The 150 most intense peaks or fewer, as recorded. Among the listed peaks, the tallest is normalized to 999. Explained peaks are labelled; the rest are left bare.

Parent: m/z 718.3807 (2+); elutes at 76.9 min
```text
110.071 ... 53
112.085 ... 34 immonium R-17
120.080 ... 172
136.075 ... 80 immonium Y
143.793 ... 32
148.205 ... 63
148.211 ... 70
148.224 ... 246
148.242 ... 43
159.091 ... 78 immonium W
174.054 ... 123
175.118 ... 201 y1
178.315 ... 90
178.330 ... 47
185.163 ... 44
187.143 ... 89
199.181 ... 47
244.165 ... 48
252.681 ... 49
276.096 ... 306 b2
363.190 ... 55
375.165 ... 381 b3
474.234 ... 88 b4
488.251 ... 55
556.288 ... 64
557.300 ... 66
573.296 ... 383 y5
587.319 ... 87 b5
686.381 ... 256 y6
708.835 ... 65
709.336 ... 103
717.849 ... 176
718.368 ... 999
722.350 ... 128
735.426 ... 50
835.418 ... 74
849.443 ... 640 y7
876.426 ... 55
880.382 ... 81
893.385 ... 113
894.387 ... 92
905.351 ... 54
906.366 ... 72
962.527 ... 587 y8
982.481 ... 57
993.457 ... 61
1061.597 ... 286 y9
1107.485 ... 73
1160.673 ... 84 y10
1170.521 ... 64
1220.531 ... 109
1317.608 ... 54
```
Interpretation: GW[+31.9898]VVLYIPEATR
Confidence: high
Elemental formula: C67H102N16O19
Precursor mass error: -2.7 ppm
Bond coverage: 7 of 11
Neutral mass: 1434.747 Da

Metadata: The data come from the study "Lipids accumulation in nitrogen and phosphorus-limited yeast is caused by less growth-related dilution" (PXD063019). Organisms in this study: Yarrowia lipolytica and Rhodotorula toruloides. The sample: strain: IFO0880; material: cells; method: label-free data-dependent acquisition, Orbitrap Fusion Lumos. Enzymatic digestion was performed using trypsin. Fragmentation method: HCD.